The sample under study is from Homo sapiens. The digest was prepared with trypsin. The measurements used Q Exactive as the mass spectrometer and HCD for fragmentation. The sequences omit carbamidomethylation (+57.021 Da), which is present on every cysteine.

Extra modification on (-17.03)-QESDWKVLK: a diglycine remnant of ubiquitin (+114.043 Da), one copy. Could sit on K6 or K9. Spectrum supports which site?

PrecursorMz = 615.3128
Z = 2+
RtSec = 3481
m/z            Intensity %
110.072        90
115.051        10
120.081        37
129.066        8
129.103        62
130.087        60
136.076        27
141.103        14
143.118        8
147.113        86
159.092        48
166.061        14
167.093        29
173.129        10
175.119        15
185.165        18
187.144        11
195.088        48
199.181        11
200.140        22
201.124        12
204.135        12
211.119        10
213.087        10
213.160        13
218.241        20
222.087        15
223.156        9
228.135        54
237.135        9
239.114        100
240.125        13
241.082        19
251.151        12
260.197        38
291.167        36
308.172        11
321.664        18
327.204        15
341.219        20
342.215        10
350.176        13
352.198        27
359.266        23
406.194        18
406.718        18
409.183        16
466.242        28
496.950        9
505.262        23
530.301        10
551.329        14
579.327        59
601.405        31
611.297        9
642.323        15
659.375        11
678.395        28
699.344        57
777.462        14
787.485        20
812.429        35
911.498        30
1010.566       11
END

Modification at K6 explains y1 at 147.113, y2 at 260.197 and y3 at 359.266; modification at K9 does not. K6 carries the modification: (-17.03)-QESDWK(+114.04)VLK.

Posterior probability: 0.99
Identified fragments: 129.103 -> y1-H2O, 130.087 -> y1-NH3, 147.113 -> y1, 159.092 -> immonium W, 213.087 -> a2, 241.082 -> b2, 260.197 -> y2, 359.266 -> y3, 601.405 -> y4, 787.485 -> y5